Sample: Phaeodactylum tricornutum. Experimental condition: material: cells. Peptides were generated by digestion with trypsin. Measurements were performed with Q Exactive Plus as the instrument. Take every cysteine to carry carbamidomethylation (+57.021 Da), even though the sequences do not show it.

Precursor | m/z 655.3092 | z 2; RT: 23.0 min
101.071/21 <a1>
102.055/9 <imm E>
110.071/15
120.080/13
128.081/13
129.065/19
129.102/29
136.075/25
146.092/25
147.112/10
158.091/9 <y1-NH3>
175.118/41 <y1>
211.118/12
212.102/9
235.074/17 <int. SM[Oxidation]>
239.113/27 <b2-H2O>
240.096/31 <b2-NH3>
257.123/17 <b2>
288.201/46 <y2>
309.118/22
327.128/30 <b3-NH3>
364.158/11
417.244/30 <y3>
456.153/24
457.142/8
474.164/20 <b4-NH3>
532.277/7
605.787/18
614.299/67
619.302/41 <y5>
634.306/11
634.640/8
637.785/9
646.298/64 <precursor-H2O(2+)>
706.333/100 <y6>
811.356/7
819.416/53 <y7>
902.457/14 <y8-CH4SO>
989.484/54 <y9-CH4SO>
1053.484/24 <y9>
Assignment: QQSM[Oxidation]LSSDELR, confident, 99%
Formula: C51H88N16O22S
Theoretical neutral mass: 1308.5980 Da
Precursor mass error: +4.5 ppm
Bond coverage: 7 of 10
Species: Phaeodactylum tricornutum
Precursor neutral mass: 1308.604 Da